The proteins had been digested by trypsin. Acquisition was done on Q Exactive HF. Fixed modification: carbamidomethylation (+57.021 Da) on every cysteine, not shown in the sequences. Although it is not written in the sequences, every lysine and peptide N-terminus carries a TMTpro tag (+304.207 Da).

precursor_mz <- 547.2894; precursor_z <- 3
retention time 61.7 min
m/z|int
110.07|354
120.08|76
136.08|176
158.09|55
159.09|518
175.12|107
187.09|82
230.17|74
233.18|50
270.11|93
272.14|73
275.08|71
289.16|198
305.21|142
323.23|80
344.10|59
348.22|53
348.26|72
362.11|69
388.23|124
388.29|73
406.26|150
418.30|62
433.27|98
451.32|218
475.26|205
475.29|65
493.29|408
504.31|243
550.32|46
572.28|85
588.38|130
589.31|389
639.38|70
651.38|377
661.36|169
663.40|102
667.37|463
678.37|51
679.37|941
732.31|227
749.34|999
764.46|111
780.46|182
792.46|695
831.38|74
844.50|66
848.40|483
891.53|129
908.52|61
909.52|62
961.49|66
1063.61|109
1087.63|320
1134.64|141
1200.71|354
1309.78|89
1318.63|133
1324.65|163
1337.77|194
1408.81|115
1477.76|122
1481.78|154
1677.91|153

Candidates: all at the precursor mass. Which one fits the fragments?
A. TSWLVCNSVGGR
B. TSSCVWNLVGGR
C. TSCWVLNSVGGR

Which one? A, TSWLVCNSVGGR. Matched b and y ions per candidate: 13 for A, 5 for B and 7 for C.

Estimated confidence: 99%
Labelled peaks: y(1) 175.12, y(3) 289.16, y(4) 388.23, y(5) 475.26, y(6) 589.31, y(7) 749.34, y(8) 848.40, y(9) 961.49, b(1) 406.26, b(2) 493.29, b(3) 679.37, b(4) 792.46, b(5) 891.53, y(1)-NH3 158.09, y(3)-NH3 272.14, y(6)-NH3 572.28, y(7)-NH3 732.31, y(8)-NH3 831.38, b(2)-H2O 475.29, b(3)-H2O 661.36, a(3) 651.38, a(4) 764.46, internal-CN 275.08, internal-CNS-H2O 344.10, internal-CNS 362.11, Imm-W 159.09, cleaved tag 305.21